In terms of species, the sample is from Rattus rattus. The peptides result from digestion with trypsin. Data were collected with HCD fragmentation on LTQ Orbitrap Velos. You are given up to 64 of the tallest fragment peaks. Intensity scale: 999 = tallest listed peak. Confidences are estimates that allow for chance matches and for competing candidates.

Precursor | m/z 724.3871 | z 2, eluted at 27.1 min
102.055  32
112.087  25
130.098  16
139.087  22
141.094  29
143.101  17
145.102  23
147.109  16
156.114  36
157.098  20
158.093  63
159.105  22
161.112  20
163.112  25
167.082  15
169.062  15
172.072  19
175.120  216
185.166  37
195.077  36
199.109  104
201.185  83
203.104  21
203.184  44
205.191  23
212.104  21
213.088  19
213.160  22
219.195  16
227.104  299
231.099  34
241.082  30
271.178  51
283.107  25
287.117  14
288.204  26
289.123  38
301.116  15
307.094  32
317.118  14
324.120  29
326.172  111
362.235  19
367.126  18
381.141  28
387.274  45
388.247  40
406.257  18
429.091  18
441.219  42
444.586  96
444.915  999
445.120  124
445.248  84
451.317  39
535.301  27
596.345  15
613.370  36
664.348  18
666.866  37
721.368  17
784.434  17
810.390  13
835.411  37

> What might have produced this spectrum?
[+304.2054]-TEEGNPEVLR
Match confidence: 0.99

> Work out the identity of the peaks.
175.120 = y1, 288.204 = y2, 387.274 = y3, 613.370 = y5, 784.434 = y7, 406.257 = b1, 535.301 = b2, 664.348 = b3, 721.368 = b4, 835.411 = b5, 158.093 = y1-NH3, 271.178 = y2-NH3, 596.345 = y5-NH3, 102.055 = imm. E, 112.087 = imm. R-NH3

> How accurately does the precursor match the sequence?
From the calculated m/z, 724.3883, an error of -1.7 ppm follows.

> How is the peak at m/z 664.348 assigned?
At m/z 664.348 the ion is b3, which denotes the first 3 residues (TEE), charge 1+.

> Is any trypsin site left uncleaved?
No, none.